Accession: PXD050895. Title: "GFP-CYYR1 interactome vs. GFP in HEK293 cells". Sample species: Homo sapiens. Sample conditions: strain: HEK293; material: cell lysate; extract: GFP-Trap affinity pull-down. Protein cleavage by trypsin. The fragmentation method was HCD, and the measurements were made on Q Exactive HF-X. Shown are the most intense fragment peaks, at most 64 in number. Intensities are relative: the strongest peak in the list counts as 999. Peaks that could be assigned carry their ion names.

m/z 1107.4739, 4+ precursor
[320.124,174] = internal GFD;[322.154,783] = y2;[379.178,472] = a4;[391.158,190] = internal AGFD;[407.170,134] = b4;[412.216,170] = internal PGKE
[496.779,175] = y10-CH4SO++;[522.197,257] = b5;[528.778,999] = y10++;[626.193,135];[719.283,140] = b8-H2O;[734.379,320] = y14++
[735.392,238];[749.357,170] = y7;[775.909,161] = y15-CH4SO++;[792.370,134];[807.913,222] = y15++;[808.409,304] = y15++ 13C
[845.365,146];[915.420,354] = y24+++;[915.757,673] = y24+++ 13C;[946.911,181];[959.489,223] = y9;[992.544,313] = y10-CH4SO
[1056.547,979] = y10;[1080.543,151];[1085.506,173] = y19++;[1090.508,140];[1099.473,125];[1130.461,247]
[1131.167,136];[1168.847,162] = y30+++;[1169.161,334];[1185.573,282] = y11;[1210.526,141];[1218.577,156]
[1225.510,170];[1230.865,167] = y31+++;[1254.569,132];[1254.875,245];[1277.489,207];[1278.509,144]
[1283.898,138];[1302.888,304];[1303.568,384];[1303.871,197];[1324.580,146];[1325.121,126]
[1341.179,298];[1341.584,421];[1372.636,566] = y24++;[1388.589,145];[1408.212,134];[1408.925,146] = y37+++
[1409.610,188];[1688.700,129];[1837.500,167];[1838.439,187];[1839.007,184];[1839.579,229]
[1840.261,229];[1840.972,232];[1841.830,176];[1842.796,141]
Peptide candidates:
1) MAGFDGSAWDEEEEEPPDHQYYNDFPGKEPPLGGVVDM(+15.99)R - probable
Modifications: oxidation on M38; Elemental formula: C194H272N48O68S2; Monoisotopic mass: 4425.8743 Da; Explained intensity: 54%; Cleavages seen: 14 of 38; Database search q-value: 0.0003; From protein: SHC-transforming protein 1 (SHC1, P29353); Organism: Homo sapiens; Precursor neutral mass: 4425.866 Da; Residues the ladder does not order: M1-A2, G3-F4, G6-A8, D10-E15, P16-Q20, Y21-D24, P26-K28, P31-L32, G33-D37, M38-R39